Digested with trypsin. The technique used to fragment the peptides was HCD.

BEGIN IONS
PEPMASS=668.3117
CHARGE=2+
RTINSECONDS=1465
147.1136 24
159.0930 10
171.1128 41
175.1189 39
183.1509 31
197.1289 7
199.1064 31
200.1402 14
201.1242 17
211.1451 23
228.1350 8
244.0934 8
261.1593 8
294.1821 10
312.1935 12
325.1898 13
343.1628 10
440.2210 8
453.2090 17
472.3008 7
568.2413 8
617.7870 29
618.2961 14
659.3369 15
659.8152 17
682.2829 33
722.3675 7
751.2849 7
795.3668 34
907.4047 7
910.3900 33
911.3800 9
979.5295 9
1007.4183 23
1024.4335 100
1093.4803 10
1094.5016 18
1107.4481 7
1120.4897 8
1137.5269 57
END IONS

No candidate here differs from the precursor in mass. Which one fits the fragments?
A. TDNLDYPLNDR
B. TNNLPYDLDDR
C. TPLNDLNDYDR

C. The counts of b and y ions that match are 2 for A, 2 for B and 11 for C.

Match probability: 99%
Fragment ions:
  175.1189 y(1) +R
  453.2090 y(3) +YD
  568.2413 y(4) +D
  682.2829 y(5) +N
  795.3668 y(6) +L
  910.3900 y(7) +D
  1024.4335 y(8) +N
  1137.5269 y(9) +L
  617.7870 y(10)++ +P
  199.1064 b(2) +TP
  312.1935 b(3) +L
  1007.4183 y(8)-NH3
  1120.4897 y(9)-NH3
  294.1821 b(3)-H2O
  171.1128 a(2)
  183.1509 PL-CO internal
  200.1402 LN-CO internal
  211.1451 PL internal
  228.1350 LN internal
  325.1898 PLN internal
  343.1628 LND internal